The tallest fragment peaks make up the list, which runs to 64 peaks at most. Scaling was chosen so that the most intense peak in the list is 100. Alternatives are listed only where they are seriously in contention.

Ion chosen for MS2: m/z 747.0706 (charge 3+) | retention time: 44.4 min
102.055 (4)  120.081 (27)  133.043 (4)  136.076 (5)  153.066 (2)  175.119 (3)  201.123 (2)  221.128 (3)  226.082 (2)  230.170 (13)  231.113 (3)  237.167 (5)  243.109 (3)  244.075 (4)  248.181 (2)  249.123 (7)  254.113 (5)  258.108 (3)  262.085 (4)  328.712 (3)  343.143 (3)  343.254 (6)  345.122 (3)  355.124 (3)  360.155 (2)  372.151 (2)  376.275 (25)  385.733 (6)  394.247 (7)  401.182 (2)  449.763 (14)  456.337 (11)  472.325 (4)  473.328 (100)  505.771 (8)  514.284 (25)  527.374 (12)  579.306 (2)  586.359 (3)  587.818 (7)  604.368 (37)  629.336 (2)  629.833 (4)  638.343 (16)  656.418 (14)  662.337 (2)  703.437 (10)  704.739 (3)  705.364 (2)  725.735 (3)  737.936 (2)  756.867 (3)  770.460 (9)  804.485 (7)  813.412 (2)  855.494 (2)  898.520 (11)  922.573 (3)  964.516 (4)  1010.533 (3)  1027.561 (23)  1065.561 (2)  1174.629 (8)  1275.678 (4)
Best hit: [TMT6plex]-IIAENQEFTC[Carbamidomethyl]TVMPK[TMT6plex] (99%)
Formula: C93[13C]8H165N21[15N]2O29S2
Calculated mass: 2238.1794 Da
Matched intensity: 71%
Backbone bonds with an ion: 14 of 14
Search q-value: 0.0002
Protein's organism: Oceanidesulfovibrio marinus
Fragment matches: 473.328 y2 | 604.368 y3 | 120.081 Imm-F | 376.275 y1 | 1027.561 b7 | 656.418 b4 | 230.170 tag ion | 527.374 b3 | 456.337 b2 | 898.520 b6 | 703.437 y4 | 770.460 b5 | 1174.629 b8 | 804.485 y5 | 249.123 int(FT) | 343.254 b1 | 237.167 y2^2+ | 964.516 y6 | 133.043 Imm-C(cam) | 102.055 Imm-E | 262.085 int(TC[Carbamidomethyl]) | 1275.678 b9 | 244.075 int(TC[Carbamidomethyl]-H2O) | 258.108 int(QE) | 243.109 int(NQ) | 586.359 y3-H2O | 221.128 int(FT-CO) | 231.113 int(FT-H2O) | 1010.533 b7-NH3 | 1065.561 y7 | 372.151 int(ENQ) | 201.123 int(TV) | 662.337 y9-H2O^2+

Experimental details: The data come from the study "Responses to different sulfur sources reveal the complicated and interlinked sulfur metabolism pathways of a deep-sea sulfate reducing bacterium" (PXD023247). The biological material was derived from Oceanidesulfovibrio marinus. Experimental condition: run type: fraction series; strain: CS1; material: cells. The digesting enzyme was trypsin. Which instrument and fragmentation? Q Exactive Plus and HCD.